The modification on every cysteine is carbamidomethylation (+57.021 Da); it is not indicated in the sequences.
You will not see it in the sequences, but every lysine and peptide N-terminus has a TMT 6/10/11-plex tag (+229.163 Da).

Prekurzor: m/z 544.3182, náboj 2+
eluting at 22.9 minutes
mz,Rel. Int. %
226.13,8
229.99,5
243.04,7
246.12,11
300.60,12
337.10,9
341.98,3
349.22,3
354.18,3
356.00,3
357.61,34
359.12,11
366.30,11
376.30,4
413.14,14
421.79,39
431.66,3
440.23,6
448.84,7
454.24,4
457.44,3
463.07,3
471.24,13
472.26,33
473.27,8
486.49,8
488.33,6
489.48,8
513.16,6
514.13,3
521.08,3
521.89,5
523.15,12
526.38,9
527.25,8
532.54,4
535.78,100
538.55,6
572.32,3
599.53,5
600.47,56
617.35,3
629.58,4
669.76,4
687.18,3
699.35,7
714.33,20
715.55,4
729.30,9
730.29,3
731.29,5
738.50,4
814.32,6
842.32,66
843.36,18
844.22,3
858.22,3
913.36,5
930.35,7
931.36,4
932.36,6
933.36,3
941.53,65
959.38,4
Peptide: IQEELAR (55%) or ELQELAR (5%) or none of these (40%)
Fragment ions, taking the likeliest candidate:
535.78 precursor-H2O++
842.32 b5
600.47 b3
843.36 b5 13C
471.24 b2
246.12 y2
359.12 y3
729.30 b4
913.36 b6
454.24 b2-NH3
572.32 a3
730.29 b4 13C

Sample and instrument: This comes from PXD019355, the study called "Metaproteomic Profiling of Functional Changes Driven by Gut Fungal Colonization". The sample is from Mus musculus. Recorded for this sample: material: jejunal tissue. The peptides come from proteins digested with trypsin. Instrument used: Orbitrap Fusion Lumos. Fragmentation used: CID. Fragment m/z values are accurate only to about 0.5.